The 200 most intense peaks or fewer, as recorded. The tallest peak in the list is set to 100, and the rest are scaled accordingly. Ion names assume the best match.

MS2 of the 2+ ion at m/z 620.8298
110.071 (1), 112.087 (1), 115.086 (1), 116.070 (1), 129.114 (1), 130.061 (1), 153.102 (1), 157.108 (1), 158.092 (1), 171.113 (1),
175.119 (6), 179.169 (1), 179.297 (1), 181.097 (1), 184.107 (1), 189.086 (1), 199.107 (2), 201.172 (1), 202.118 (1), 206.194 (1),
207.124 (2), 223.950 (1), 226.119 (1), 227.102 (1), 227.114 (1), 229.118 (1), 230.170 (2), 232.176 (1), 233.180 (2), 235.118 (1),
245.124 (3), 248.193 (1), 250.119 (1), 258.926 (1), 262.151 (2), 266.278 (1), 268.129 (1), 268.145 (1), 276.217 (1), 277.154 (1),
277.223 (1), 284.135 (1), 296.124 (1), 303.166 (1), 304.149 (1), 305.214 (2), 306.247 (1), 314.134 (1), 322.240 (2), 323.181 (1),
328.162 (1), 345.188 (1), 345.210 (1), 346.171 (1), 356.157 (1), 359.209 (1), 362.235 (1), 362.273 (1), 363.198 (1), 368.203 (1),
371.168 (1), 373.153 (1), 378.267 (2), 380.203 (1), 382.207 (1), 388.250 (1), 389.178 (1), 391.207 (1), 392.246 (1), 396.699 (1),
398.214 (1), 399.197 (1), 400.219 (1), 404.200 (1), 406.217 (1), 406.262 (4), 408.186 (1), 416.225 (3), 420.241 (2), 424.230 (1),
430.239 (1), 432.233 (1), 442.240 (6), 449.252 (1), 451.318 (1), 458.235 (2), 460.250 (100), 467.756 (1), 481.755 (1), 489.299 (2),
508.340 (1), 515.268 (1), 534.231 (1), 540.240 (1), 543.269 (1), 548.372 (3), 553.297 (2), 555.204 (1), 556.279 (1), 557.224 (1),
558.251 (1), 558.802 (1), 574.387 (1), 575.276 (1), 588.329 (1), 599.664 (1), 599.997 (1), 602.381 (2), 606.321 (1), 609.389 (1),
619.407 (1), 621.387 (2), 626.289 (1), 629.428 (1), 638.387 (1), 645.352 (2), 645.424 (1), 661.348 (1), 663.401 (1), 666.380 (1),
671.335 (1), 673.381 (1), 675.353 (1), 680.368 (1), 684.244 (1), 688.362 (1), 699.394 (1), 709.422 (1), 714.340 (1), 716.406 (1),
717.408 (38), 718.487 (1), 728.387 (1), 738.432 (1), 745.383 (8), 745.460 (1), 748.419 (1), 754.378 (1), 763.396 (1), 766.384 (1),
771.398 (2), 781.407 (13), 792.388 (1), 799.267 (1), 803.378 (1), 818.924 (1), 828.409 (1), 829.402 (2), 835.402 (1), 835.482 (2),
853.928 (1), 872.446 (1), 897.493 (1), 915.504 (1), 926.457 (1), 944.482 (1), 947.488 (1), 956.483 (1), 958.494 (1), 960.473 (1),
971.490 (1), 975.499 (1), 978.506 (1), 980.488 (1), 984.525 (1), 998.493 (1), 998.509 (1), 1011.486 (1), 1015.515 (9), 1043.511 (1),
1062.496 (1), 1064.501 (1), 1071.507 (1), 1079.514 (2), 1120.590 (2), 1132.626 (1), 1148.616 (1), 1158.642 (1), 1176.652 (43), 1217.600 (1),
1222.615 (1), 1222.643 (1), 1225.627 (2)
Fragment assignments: 175.119 [y1+ +R] | 262.151 [y2+ +S] | 363.198 [y3+ +T] | 460.250 [y4+ +P] | 575.276 [y5+ +D] | 688.362 [y6+ +I] | 835.402 [y7+ +M[+15.9949]] | 406.262 [b1+ +[+304.2071]-T] | 553.297 [b2+ +M[+15.9949]] | 666.380 [b3+ +I] | 781.407 [b4+ +D] | 157.108 [y1-H2O+] | 158.092 [y1-NH3+] | 245.124 [y2-NH3+] | 345.188 [y3-H2O+] | 346.171 [y3-NH3+] | 442.240 [y4-H2O+] | 558.251 [y5-NH3+] | 671.335 [y6-NH3+] | 771.398 [y7-CH4SO+] | 489.299 [b2-CH4SO+] | 602.381 [b3-CH4SO+] | 717.408 [b4-CH4SO+] | 763.396 [b4-H2O+] | 915.504 [b6-CH4SO+] | 378.267 [a1+] | 638.387 [a3+] | 171.113 [internal PT-CO] | 181.097 [internal PT-H2O] | 189.086 [internal TS] | 199.107 [internal PT] | 229.118 [internal ID] | 296.124 [internal DPT-H2O] | 314.134 [internal DPT] | 112.087 [imm R-NH3] | 129.114 [imm R] | 305.214 [tag ion]
Proposed sequence: [+304.2071]-TM[+15.9949]IDPTSR
Confidence: firm
PTMs: a TMTpro tag on the N-terminus and oxidation on M2 | Calculated mass: 1239.6454 Da | Explained intensity: 58% | Protein: Beta-parvin (Parvb, Q9ES46) | Location: 75-82 | Neutral mass: 1239.645 Da

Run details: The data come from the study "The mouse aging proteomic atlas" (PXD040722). Taxonomy: Mus musculus. Recorded for this sample: strain: C57BL/6J; genotype: wild type; mixed in run: ages 6, 15, 24 and 30 months. The digestion used trypsin. Instrument used: Orbitrap Fusion Lumos.